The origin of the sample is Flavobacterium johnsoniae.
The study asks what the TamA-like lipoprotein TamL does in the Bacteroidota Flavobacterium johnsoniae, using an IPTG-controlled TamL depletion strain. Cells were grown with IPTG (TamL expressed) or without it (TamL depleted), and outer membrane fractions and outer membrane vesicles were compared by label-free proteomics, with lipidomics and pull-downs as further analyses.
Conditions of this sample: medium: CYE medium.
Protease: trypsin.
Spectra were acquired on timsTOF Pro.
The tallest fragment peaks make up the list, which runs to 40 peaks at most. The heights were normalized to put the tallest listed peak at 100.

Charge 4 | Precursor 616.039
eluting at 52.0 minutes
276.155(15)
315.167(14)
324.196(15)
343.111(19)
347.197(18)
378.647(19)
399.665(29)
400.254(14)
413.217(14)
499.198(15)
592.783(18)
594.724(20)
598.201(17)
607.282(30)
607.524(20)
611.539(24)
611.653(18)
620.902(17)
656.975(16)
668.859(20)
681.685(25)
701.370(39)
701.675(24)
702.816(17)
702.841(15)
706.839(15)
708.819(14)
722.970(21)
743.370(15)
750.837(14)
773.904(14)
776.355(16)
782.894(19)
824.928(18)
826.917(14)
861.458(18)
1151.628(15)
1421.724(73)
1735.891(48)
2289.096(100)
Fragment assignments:
276.155: y2+
1151.628: y9+
701.370: y11++
782.894: y12++
701.675: y17+++
2289.096: y19+
773.904: y12-H2O++
611.539: parent-H2O++++
Peptide candidates:
* DGGEGHC(cam)LAYYSYKDVEKLEK [90%]
Modified residues: carbamidomethylation on C7
Elemental formula: C108H161N27O37S